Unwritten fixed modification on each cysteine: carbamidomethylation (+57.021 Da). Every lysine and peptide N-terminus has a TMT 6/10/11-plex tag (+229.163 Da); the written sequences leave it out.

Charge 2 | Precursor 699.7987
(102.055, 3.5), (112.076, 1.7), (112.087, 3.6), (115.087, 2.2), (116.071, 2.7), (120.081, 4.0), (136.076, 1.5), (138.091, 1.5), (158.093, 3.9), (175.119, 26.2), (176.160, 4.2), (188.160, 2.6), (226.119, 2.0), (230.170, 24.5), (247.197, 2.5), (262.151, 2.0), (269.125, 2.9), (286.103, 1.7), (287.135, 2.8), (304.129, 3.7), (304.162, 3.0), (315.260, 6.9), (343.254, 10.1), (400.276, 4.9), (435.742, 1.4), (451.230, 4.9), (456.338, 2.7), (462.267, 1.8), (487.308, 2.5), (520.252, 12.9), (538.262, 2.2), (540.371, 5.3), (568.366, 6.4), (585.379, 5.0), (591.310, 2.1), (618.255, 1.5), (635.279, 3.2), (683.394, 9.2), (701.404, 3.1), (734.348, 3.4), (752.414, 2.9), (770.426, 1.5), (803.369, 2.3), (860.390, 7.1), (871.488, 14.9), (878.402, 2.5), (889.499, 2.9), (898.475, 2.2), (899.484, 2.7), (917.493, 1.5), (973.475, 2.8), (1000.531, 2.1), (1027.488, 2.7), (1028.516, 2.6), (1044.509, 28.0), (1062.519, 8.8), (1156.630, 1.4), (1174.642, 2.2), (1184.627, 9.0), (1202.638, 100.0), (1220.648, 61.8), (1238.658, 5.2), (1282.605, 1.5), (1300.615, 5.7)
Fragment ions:
102.055: immonium E
112.087: immonium R-NH3
120.081: immonium F
158.093: y1-NH3
175.119: y1
230.170: whole tag
287.135: y2-NH3
304.162: y2
315.260: a1
343.254: b1
400.276: b2
451.230: y3
520.252: y4-H3PO4
568.366: b4-H3PO4
635.279: y5-H3PO4
683.394: b5-H3PO4
734.348: y6-H3PO4
Candidate sequences:
1) LGS[Phospho]VDS[Phospho]FER (high)
Modified residues: phosphorylation on S3 and phosphorylation on S6 | Share of listed intensity explained: 29% | From protein: TBC1 domain family member 4 (TBC1D4, O60343) | Observed mass: 1397.583 Da | Order not fixed by the main ion series: S3-S6

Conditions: The biological material was derived from Homo sapiens. Sample conditions: strain: SPC2 induced pluripotent stem cell line; material: iPSC-derived alveolar epithelial type 2 cells; time: day 113 of differentiation; medium: CK+DCI medium, 3D Matrigel alveolospheres. The digestion used trypsin. For these measurements the instrument was Q Exactive HF-X. Multiply charged fragments may be listed at their singly charged m/z, since the data were charge-deconvoluted.